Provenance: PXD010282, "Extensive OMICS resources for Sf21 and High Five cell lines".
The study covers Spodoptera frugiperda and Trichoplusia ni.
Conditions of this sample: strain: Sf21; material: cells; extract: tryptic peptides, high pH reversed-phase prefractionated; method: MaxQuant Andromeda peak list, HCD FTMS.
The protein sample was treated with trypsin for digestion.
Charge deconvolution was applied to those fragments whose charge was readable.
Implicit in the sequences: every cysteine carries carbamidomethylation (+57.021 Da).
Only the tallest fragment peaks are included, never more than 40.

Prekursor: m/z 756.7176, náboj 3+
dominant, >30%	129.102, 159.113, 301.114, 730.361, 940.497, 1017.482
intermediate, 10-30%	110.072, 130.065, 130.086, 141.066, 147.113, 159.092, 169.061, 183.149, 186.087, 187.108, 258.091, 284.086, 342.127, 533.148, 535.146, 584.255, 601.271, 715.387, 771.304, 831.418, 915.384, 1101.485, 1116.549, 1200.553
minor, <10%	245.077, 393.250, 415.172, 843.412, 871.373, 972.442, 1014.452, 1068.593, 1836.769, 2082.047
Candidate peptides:
* SVGGYHIEEEVKPLPEDLEK | high, 90%
PTMs: none
Precursor error: -0.5 ppm
Share of listed intensity explained: 55%
Source protein: UDP-glucosyltransferase 2 (LOC118277906, A0A9R0DZW3)
Position in protein: 286-305
Measured neutral mass: 2267.131 Da
Stretches of unproven order: S1-V2, G3-H6, I7-E9, P13-L14, P15-E19
Annotated peaks:
- imm H, 110.072
- y1-H2O, 129.102
- y1-NH3, 130.086
- y1, 147.113
- a2, 159.113
- b2, 187.108
- internal PED, 342.127
- internal GGYH, 415.172
- internal PEDLE, 584.255
- b6, 601.271
- y6, 730.361
- y8, 940.497
- b9, 972.442
- y9, 1068.593
- b10, 1101.485
- b11, 1200.553
- y18, 2082.047